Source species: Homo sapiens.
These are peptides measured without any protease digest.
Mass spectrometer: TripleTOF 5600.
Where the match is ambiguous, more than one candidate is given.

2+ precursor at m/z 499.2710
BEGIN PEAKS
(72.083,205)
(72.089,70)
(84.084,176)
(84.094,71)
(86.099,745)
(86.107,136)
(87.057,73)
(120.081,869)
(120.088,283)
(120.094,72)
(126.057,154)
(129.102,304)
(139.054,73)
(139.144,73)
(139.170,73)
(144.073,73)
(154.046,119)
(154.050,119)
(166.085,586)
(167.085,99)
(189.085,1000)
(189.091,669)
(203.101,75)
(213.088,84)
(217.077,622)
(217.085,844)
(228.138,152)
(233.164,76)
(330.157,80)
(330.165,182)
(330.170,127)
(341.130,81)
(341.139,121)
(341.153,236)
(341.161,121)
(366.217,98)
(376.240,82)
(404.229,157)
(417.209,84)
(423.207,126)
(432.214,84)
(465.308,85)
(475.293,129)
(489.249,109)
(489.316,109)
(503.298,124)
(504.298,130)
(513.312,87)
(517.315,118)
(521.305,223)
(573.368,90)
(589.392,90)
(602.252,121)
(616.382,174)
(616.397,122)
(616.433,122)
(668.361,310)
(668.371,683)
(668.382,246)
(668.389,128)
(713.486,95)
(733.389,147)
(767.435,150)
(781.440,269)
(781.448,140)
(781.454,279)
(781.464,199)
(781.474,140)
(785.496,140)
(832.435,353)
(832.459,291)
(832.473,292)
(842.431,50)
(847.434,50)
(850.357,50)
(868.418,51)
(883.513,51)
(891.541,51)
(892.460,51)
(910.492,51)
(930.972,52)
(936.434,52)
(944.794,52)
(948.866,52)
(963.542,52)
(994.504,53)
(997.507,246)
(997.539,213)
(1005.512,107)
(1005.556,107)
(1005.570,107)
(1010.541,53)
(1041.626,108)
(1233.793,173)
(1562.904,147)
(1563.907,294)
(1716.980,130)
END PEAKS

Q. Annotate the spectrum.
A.
  166.085 y1
  521.305 y5
  668.382 y6
  781.464 y7
  910.492 y8
  217.085 b2
  330.165 b3
  733.389 b7
  832.459 b8
  504.298 y5-NH3
  892.460 y8-H2O
  189.085 a2
  997.539 parent
  228.138 internal GAV
  404.229 internal FKGA
  72.083 immonium V
  86.099 immonium L/I
  120.081 immonium F
  167.085 y1 13C

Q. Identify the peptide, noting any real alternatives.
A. {"SEIFKGAVF": 0.99}

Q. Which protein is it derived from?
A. Protein CFAP20DC (CFAP20DC, Q6ZVT6), residues 19 to 27.

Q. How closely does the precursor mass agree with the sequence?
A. m/z (calc) = 499.2713; error = -0.6 ppm.